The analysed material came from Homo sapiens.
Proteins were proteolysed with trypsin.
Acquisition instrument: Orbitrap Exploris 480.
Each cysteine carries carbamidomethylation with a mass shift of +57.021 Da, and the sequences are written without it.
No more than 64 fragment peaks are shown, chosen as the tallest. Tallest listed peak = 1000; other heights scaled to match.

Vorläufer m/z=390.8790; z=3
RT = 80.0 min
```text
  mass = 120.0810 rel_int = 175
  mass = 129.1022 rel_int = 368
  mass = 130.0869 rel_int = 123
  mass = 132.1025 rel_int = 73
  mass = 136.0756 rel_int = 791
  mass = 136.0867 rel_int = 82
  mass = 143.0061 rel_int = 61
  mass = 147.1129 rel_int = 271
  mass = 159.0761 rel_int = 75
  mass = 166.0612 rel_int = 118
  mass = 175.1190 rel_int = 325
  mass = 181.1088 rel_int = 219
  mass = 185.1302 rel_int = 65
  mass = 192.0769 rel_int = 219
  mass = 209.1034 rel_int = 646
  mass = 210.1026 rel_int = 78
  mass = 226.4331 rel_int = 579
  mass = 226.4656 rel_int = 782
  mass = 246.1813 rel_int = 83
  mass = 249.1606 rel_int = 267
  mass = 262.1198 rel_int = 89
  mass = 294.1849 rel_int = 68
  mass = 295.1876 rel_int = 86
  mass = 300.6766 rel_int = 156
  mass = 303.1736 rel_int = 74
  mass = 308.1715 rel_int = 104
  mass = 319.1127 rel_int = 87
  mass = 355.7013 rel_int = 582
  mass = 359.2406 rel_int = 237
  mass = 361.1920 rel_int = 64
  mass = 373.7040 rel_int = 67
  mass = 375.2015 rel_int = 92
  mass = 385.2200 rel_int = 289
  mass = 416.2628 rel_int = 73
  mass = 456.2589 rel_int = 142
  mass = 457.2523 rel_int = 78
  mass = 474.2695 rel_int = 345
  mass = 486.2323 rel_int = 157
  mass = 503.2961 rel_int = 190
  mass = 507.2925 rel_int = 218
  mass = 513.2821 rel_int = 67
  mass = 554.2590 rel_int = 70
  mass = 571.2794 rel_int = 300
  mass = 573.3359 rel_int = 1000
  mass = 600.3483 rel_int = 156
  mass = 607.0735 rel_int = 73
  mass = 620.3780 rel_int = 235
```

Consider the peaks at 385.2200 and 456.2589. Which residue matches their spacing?
Spacing 71.0389 -> alanine (A), residue mass 71.0371.

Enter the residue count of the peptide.
Its length is 10 residues.

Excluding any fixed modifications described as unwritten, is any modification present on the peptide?
The answer is no.

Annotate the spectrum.
175.12 y1 +R, 303.17 y2 +Q, 416.26 y3 +L, 503.30 y4 +S, 600.35 y5 +P, 300.68 y5²⁺, 385.22 b3 +RLD, 456.26 b4 +A, 571.28 b5 +D, 554.26 b5-NH3

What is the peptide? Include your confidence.
RLDADPSLQR, confident

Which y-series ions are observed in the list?
y1, y2, y3, y4 and y5.

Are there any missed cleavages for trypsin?
Number missed: 1, directly after R1.

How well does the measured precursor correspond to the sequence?
The expected m/z is 390.8790, making the error -0.1 ppm.

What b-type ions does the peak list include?
b3, b4 and b5.